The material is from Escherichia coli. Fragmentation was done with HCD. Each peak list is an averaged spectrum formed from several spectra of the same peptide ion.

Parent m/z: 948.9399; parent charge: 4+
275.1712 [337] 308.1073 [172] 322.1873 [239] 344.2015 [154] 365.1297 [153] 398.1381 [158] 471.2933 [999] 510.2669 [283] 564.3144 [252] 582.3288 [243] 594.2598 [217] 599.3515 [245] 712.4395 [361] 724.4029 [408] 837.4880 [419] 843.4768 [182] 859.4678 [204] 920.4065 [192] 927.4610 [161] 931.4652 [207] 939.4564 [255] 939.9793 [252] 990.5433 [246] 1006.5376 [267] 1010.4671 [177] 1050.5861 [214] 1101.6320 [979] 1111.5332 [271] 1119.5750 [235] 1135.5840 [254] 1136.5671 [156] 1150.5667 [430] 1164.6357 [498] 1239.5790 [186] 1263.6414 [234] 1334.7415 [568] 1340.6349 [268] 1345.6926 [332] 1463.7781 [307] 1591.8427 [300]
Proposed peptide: YSM(+15.99)PVPMMNIIN(+0.98)GGEHADNNVDIQEFM(+15.99)IQPVGAK (50%) / YSM(+15.99)PVPMMNIINGGEHADNN(+0.98)VDIQEFM(+15.99)IQPVGAK (10%) / YSM(+15.99)PVPMMNIINGGEHADN(+0.98)NVDIQEFM(+15.99)IQPVGAK (10%) / YSM(+15.99)PVPMMN(+0.98)IINGGEHADNNVDIQEFM(+15.99)IQPVGAK (10%) / something else (20%)
Too few site-determining ions to place the modification firmly.
Fragment matches, taking the likeliest candidate:
* 275.1712 = y3 +GAK
* 471.2933 = y5 +PV
* 599.3515 = y6 +Q
* 712.4395 = y7 +I
* 859.4678 = y8 +M(+15.99)
* 1006.5376 = y9 +F
* 1135.5840 = y10 +E
* 1263.6414 = y11 +Q
* 398.1381 = b3 +YSM(+15.99)
* 594.2598 = b5 +PV
* 582.3288 = y6-17